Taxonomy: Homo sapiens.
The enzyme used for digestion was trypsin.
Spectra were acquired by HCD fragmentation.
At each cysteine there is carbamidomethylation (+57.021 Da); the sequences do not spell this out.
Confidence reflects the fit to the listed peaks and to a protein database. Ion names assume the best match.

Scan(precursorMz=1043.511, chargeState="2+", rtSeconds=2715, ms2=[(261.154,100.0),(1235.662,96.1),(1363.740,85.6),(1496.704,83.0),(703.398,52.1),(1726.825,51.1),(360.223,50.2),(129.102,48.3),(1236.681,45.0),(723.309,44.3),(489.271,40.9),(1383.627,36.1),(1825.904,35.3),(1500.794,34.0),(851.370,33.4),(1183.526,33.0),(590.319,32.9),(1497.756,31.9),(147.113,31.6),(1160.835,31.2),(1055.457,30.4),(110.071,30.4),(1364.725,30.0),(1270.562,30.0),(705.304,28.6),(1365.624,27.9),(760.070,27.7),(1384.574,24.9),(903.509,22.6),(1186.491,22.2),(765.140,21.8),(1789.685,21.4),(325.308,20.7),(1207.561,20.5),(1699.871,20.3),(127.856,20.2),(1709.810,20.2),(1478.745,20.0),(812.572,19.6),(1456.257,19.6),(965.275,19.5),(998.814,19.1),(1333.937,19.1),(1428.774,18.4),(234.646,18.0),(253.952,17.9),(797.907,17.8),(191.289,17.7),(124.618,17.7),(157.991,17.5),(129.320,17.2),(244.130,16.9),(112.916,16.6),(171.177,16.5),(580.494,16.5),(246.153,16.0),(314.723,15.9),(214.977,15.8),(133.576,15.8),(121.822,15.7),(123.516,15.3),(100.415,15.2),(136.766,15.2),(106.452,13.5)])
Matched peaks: 261.154 y2, 1235.662 y11, 1363.740 y12, 1496.704 b15, 703.398 y6, 1726.825 b17, 360.223 y3, 129.102 y1-H2O, 723.309 b8, 489.271 y4, 1383.627 b14, 1825.904 b18, 1500.794 y13, 851.370 b9, 1183.526 b12, 590.319 y5, 147.113 y1, 1055.457 b11, 110.071 imm. H, 1270.562 b13, 705.304 b8-H2O, 1365.624 b14-H2O, 903.509 y8, 1709.810 b17-NH3, 244.130 y2-NH3
Top candidate: [+42.0106]-SGGGGDIHQGFQSLLTEVNK - 99%
Neutral mass: 2085.007 Da
Order not fixed by the main ion series: S1-I7, G10-F11